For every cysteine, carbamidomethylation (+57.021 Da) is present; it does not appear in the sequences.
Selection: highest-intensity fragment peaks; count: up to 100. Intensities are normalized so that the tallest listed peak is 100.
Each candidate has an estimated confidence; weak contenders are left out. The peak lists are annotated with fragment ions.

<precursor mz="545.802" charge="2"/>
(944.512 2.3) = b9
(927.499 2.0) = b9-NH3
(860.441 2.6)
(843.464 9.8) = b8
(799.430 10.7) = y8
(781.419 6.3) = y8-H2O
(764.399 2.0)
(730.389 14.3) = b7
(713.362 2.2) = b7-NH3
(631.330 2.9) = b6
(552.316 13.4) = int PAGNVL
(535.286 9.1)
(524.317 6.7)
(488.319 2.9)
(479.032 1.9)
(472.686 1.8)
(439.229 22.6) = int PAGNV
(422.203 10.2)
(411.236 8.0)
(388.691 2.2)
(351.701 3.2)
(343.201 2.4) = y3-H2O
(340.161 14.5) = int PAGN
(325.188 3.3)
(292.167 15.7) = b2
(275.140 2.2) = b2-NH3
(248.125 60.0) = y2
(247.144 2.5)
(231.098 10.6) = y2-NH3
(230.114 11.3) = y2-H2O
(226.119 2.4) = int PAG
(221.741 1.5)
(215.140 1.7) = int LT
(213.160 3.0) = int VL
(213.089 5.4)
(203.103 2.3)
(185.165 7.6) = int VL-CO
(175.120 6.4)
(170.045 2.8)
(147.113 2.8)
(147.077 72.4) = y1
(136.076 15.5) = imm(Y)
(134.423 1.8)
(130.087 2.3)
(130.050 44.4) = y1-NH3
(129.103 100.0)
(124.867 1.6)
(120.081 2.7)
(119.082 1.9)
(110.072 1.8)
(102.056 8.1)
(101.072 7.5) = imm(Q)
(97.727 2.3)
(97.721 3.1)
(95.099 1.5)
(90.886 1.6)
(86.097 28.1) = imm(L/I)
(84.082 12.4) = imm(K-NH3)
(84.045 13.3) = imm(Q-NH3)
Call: YKPAGNVLTQ (near certain, 98%)
Chemical formula: C49H79N13O15
Calculated monoisotopic mass: 1089.5819 Da
Share of listed intensity explained: 67%
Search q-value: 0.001
Protein match: SCP domain-containing protein (NEMVEDRAFT_v1g214210, A7SLP0)
Protein positions: 128-137
Measured neutral mass: 1089.589 Da
Order taken from the database: Y1-K2, P3-N6

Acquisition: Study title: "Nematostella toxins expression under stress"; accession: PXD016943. organism=Nematostella vectensis. Conditions of this sample: material: whole polyps (3 females pooled); strain: North Carolina population; treatment: control (20 °C, normal conditions). The peptides come from proteins digested with trypsin. The instrument was Q Exactive, and the fragmentation method was HCD.